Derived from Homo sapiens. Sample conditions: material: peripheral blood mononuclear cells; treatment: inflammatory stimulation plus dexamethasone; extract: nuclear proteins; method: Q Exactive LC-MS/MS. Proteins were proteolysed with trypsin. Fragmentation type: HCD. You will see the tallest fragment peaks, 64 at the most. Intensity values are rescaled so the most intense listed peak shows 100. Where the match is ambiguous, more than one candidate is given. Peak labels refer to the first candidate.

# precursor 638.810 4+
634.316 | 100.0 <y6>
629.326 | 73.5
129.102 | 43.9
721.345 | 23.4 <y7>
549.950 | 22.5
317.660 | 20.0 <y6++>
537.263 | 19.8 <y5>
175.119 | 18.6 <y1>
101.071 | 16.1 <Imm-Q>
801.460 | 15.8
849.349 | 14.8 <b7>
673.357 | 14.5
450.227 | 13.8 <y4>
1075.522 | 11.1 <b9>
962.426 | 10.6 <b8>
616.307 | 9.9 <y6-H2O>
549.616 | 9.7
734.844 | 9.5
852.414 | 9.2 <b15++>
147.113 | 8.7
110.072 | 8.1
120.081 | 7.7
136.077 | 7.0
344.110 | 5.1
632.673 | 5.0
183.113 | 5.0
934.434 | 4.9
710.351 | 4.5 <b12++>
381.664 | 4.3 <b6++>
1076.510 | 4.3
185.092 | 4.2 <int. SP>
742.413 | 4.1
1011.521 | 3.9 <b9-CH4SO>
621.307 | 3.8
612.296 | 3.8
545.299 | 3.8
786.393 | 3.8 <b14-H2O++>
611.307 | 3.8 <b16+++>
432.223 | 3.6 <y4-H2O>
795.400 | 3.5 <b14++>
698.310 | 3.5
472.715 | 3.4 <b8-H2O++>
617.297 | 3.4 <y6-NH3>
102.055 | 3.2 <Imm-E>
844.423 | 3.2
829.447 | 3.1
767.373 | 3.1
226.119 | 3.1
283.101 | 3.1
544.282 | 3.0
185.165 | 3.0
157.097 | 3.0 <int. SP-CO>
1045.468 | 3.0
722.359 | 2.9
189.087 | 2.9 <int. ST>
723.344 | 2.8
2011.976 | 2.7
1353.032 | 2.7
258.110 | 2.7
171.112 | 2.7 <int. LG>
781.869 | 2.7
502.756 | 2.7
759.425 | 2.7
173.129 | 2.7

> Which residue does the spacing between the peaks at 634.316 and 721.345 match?
Gap of 87.029 observed, consistent with residue mass 87.032 for serine (S).

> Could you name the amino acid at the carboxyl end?
The residue is arginine (R).

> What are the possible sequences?
TRM[Oxidation]QNDSILKSELGNQSPSTSSR, 0.90